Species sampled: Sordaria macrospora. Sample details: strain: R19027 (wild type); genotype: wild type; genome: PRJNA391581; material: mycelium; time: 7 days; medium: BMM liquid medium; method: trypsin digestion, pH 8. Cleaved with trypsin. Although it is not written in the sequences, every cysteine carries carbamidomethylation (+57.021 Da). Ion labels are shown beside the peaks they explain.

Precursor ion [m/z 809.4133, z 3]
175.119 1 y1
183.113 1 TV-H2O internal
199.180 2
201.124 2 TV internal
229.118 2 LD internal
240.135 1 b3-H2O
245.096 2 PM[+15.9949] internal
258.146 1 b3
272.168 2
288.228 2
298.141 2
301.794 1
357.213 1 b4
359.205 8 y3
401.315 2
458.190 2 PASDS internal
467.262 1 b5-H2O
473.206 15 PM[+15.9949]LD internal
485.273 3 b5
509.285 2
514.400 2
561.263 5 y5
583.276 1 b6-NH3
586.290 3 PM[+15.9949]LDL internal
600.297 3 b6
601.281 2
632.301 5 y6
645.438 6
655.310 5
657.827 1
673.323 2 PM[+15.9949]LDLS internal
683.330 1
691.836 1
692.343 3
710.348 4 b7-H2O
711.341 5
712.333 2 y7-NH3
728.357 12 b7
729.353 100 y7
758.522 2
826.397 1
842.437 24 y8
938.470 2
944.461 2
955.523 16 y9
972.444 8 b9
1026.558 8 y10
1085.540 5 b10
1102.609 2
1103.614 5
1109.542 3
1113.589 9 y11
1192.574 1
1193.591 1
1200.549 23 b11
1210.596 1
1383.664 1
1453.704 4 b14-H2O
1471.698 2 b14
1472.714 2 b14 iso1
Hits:
- VGTVQDQPM[+15.9949]LDLSAILPASDSPR, 98%
Modifications: oxidation on M9
Precursor error: +0.9 ppm
Species: Sordaria macrospora
Measured neutral mass: 2425.218 Da
Order not shown by the fragments: V1-T3, P8-M9, S19-D20, S21-P22